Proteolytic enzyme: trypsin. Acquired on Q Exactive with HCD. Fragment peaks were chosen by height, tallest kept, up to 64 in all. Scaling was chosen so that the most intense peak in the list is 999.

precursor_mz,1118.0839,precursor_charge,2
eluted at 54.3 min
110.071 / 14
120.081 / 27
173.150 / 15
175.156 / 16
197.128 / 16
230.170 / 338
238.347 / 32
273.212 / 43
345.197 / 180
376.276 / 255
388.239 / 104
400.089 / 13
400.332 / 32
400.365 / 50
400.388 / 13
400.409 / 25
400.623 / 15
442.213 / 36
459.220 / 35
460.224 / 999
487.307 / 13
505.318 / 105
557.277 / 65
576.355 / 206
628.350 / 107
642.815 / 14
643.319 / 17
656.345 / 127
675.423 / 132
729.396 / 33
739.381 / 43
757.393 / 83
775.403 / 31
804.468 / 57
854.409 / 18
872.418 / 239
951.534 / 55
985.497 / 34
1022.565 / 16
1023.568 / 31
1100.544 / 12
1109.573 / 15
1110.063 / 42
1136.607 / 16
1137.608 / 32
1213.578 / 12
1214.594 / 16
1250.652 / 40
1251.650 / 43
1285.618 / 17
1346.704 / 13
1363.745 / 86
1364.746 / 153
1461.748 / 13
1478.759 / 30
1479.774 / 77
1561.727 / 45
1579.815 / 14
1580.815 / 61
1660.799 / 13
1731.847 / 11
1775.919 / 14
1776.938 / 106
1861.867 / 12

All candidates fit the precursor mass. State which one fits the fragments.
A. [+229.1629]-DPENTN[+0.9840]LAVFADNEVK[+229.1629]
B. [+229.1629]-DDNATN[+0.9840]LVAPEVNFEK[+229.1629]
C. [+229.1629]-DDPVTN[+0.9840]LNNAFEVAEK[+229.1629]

Answer: C, [+229.1629]-DDPVTN[+0.9840]LNNAFEVAEK[+229.1629]. The b and y ions that match come to 2 for A, 5 for B and 20 for C.

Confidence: 99%
Peak identities: 120.081 = immonium F, 197.128 = internal PV, 230.170 = whole tag, 345.197 = b1, 376.276 = y1, 442.213 = b2-H2O, 460.224 = b2, 487.307 = y2-H2O, 505.318 = y2, 557.277 = b3, 576.355 = y3, 628.350 = a4, 656.345 = b4, 675.423 = y4, 729.396 = a5, 739.381 = b5-H2O, 757.393 = b5, 804.468 = y5, 854.409 = b6-H2O, 872.418 = b6, 951.534 = y6, 985.497 = b7, 1022.565 = y7, 1109.573 = p-NH3^2, 1136.607 = y8, 1213.578 = b9, 1250.652 = y9, 1251.650 = y9+i, 1346.704 = y10-NH3, 1363.745 = y10, 1461.748 = y11-NH3, 1478.759 = y11, 1579.815 = y12